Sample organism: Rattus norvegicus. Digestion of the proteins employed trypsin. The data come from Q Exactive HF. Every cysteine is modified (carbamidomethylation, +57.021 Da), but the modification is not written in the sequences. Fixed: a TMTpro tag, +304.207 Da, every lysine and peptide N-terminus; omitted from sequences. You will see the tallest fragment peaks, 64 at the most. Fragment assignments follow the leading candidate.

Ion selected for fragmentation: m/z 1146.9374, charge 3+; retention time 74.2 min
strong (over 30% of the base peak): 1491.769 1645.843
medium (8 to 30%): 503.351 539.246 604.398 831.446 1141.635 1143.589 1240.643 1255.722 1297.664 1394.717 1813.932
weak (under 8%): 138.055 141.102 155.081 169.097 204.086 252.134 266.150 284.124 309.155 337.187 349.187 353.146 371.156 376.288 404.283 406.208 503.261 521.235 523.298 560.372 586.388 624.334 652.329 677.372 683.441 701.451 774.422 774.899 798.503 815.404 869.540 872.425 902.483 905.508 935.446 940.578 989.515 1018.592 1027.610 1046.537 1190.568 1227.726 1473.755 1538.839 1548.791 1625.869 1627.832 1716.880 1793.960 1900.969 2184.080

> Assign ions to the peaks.
y_5: 523.298
y_7: 677.372
y_8: 774.422
y_9: 831.446
y_10: 902.483
y_11: 989.515
y_12: 1046.537
y_13: 1143.589
y_14: 1240.643
y_15: 1297.664
y_16: 1394.717
y_17: 1491.769
y_18: 1548.791
y_18²⁺: 774.899
y_19: 1645.843
y_20: 1716.880
y_21: 1813.932
y_22: 1900.969
y_25: 2184.080
b_1: 404.283
b_2: 503.351
b_3: 604.398
b_4: 701.451
b_5: 798.503
b_6: 869.540
b_7: 940.578
b_8: 1027.610
b_10: 1255.722
b_13: 1538.839
b_14: 1625.869
b_16: 1793.960
y_17-H2O: 1473.755
y_19-H2O: 1627.832
b_3-H2O: 586.388
b_4-H2O: 683.441
a_1: 376.288
a_10: 1227.726
internal PA-CO: 141.102
internal PG: 155.081
internal PA: 169.097
internal PGP: 252.134
internal PPA: 266.150
internal PAD: 284.124
internal GPPG: 309.155
internal PPAA: 337.187
internal PGPP: 349.187
internal PADS: 371.156
internal PGPPG: 406.208
internal PGPPGP: 503.261
internal PPAASD: 539.246

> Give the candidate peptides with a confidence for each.
VVTPPAASDIPADSPAPGPPGPPGSAGPPGPPGPR - very high